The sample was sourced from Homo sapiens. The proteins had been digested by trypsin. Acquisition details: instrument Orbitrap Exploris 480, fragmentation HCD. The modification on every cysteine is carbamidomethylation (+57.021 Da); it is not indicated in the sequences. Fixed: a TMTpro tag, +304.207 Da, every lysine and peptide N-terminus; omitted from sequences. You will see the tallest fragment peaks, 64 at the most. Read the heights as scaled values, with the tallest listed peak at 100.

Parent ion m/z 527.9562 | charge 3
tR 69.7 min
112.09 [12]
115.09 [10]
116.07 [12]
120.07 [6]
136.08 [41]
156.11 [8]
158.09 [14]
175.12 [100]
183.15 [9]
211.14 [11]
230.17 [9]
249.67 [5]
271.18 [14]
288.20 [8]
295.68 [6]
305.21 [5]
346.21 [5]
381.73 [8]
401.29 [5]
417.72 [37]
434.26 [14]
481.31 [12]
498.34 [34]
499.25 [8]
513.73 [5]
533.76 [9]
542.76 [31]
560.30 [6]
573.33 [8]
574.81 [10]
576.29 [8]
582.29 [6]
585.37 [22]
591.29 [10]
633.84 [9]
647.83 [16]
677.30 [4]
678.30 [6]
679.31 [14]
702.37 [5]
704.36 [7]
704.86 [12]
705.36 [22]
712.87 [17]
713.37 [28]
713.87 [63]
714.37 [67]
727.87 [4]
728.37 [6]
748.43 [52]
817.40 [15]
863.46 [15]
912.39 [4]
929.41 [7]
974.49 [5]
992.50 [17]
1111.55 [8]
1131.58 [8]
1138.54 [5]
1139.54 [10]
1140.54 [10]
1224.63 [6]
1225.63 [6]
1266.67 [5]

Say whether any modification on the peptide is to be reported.
None.

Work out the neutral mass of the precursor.
Multiplying (m/z − 1.00728) by 3 gives a neutral mass of 1580.847 Da.

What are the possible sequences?
EREDYSPLIR
Assignment confidence: confident

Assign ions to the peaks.
112.09 R-17 immonium; 136.08 Y immonium; 158.09 y1-17; 175.12 y1; 183.15 int PL-28; 211.14 int PL; 249.67 y4^2; 271.18 y2-17; 288.20 y2; 295.68 b2^2; 305.21 cleaved tag; 401.29 y3; 417.72 b4^2; 434.26 b1; 481.31 y4-17; 498.34 y4; 499.25 b5^2; 533.76 b6-18^2; 542.76 b6^2; 573.33 b2-17; 574.81 y9^2; 582.29 b7-18^2; 585.37 y5; 591.29 b7^2; 647.83 b8^2; 702.37 b3-17; 748.43 y6; 817.40 b4-17; 863.46 y7; 974.49 y8-18; 992.50 y8; 1131.58 y9-17

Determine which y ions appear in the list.
y1, y2, y3, y4, y5, y6, y7, y8 and y9.

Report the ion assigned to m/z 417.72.
The ion b4^2 accounts for m/z 417.72: the first 4 residues (ERED), charge 2+.

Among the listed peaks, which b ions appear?
b1, b2, b4, b5, b6, b7 and b8.